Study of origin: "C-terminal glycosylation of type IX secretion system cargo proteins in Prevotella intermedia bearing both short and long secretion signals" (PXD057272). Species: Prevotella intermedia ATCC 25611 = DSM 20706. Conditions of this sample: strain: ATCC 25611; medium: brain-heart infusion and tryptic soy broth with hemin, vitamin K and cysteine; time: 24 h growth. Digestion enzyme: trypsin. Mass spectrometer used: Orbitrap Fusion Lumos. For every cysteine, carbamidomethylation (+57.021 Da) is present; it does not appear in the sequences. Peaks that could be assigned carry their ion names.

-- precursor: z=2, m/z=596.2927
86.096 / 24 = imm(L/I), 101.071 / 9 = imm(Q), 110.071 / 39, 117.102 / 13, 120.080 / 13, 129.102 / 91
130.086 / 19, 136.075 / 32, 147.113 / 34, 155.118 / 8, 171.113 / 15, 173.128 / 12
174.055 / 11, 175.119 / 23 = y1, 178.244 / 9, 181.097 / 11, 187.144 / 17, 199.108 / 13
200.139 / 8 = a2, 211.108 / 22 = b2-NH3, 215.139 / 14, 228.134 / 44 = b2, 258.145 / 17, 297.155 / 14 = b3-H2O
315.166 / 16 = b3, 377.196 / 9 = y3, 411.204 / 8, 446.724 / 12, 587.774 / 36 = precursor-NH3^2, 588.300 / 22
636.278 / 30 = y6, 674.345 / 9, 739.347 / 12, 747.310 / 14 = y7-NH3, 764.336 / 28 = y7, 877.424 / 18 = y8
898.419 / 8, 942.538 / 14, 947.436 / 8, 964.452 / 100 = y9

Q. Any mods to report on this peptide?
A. None.

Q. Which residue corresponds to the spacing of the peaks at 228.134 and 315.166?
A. Gap of 87.032 observed, consistent with residue mass 87.032 for serine (S).

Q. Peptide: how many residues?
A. 11 residues.

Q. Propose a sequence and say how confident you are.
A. VQSLQGSDMAR
Confidence: 99%